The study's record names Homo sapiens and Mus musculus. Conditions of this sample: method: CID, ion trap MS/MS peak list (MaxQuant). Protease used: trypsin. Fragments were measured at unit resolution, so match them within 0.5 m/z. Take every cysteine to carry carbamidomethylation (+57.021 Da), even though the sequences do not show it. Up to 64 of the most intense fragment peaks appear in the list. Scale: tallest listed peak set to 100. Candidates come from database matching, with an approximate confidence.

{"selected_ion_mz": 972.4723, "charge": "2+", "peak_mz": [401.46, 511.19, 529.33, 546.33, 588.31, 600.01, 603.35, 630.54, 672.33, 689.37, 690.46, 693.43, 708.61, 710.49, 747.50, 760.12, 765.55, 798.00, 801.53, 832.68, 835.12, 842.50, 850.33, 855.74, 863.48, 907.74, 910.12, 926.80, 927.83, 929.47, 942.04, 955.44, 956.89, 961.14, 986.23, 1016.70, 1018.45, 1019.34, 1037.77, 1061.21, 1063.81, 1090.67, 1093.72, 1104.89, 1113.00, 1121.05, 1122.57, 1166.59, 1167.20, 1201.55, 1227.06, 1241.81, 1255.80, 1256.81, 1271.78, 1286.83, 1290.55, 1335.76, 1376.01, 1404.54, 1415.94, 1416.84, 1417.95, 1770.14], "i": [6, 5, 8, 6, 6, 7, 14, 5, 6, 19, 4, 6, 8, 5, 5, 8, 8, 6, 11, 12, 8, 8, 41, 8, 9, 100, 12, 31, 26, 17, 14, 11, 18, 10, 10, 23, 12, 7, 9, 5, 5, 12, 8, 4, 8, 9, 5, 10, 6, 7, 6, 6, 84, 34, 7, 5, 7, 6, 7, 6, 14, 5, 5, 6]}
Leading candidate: [+43.0058]-SDPDACPTMPLLAMLLR
Conf.: 0.80
Close rivals: anything else - 0.20
Precursor neutral mass: 1942.930 Da
Matched peaks: 907.74 is y16^2 | 1255.80 is y11 | 850.33 is y15^2 | 1256.81 is y11+i | 926.80 is y8 | 689.37 is b6 | 603.35 is y5 | 1415.94 is y12 | 1018.45 is b9 | 801.53 is y14^2 | 529.33 is b5 | 708.61 is y12^2 | 1019.34 is b9+i | 401.46 is y3 | 672.33 is b6-NH3 | 1770.14 is b16 | 511.19 is b5-H2O | 1416.84 is y12+i | 690.46 is b6+i